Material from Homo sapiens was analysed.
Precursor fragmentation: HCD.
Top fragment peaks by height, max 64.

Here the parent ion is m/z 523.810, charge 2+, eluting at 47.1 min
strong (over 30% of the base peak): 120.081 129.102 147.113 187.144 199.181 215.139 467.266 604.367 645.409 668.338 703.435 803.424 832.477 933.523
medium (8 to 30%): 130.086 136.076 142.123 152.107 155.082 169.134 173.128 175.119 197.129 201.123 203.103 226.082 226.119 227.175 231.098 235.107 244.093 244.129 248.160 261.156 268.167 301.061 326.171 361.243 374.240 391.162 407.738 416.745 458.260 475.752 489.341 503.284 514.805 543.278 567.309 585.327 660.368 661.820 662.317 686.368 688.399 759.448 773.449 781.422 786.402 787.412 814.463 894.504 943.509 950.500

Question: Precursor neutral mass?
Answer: M = (m/z − 1.00728) × 2 = 1045.605 Da.

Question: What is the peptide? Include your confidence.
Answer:
- LTEVDKLTK	99%

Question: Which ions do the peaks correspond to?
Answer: 129.102 y1-H2O; 130.086 y1-NH3; 147.113 y1; 187.144 a2; 197.129 b2-H2O; 203.103 internal TE-CO; 215.139 b2; 231.098 internal TE; 244.129 internal DK; 248.160 y2; 326.171 b3-H2O; 361.243 y3; 407.738 y7-H2O 2+; 416.745 y7 2+; 458.260 y8-H2O 2+; 467.266 y8 2+; 489.341 y4; 514.805 precursor-H2O 2+; 604.367 y5; 686.368 b6; 703.435 y6; 814.463 y7-H2O; 832.477 y7; 933.523 y8